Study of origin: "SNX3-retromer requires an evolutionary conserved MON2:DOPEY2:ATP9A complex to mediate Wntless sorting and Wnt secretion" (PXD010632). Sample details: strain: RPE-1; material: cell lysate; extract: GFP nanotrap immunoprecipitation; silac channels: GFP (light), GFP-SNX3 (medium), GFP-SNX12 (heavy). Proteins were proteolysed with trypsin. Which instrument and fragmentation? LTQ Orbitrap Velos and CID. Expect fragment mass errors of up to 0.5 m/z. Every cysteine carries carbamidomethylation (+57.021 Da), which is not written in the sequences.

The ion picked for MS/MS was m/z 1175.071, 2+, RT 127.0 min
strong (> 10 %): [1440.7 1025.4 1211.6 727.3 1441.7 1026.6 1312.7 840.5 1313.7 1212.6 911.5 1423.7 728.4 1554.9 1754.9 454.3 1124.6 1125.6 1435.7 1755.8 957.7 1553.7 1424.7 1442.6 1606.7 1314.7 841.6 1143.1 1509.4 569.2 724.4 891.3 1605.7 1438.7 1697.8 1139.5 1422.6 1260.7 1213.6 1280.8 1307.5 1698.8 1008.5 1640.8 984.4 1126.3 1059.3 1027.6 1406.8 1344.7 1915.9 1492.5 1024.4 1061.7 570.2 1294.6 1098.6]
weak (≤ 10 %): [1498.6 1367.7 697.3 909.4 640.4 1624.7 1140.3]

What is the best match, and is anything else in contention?
TMMACGGSIQTSVNALSADVLGR[+10.0083], firm, 99%

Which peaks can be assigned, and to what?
{"y4": 454.3, "y5": 569.2, "y6": 640.4, "y7": 727.3, "y7 iso1": 728.4, "y8": 840.5, "y8 iso1": 841.6, "b9-H2O": 891.3, "b9": 909.4, "y9": 911.5, "y20-H2O^2": 984.4, "y10-NH3": 1008.5, "y10": 1025.4, "y10 iso1": 1026.6, "y11 or y22^2": 1124.6, "y12": 1211.6, "y12 iso1": 1212.6, "b13-NH3": 1307.5, "y13": 1312.7, "y13 iso1": 1313.7, "y14-NH3": 1423.7, "y14-NH3 iso1": 1424.7, "b14": 1438.7, "y14": 1440.7, "y14 iso1": 1441.7, "b15-NH3": 1492.5, "y15": 1553.7, "b16-NH3": 1605.7, "y16": 1640.8, "y17": 1697.8, "y17 iso1": 1698.8, "y18": 1754.9, "y18 iso1": 1755.8}

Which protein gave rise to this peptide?
T-complex protein 1 subunit eta (CCT7, Q99832), residues 322 to 344.

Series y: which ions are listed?
y4, y5, y6, y7, y8, y9, y10, y12, y13, y14, y15, y16, y17 and y18.